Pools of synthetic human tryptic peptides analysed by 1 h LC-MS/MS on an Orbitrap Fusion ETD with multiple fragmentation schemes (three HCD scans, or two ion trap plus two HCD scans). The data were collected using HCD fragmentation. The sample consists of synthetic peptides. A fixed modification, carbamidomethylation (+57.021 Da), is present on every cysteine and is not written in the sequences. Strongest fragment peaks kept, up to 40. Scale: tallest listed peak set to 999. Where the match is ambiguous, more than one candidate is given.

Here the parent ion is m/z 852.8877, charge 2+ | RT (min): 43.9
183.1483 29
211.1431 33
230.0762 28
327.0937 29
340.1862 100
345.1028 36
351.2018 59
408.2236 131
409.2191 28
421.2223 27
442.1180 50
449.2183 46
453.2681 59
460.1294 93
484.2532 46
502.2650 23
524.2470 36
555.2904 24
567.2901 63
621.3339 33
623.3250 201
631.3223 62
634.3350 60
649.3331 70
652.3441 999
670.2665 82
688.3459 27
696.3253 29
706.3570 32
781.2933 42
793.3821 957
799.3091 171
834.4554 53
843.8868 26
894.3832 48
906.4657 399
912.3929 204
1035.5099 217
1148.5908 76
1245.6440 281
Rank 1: GGDDDPLELPEGTSFR (prob. 99%)
Elemental formula: C72H109N19O29 | Theoretical neutral mass: 1703.7639 Da | Share of listed intensity explained: 65% | Observed mass: 1703.761 Da | Stretches of unproven order: G1-D3, G12-T13, S14-R16
Fragment ions: {"409.2191": "y3 +SFR", "567.2901": "y5 +GT", "696.3253": "y6 +E", "793.3821": "y7 +P", "906.4657": "y8 +L", "1035.5099": "y9 +E", "1148.5908": "y10 +L", "1245.6440": "y11 +P", "623.3250": "y11^2", "230.0762": "b3 +GGD", "345.1028": "b4 +D", "460.1294": "b5 +D", "670.2665": "b7 +PL", "799.3091": "b8 +E", "912.3929": "b9 +L", "327.0937": "b4-18", "442.1180": "b5-18", "781.2933": "b8-18", "894.3832": "b9-18", "843.8868": "precursor-18^2", "183.1483": "int PL-28", "211.1431": "int PL", "340.1862": "int PLE", "453.2681": "int PLEL"}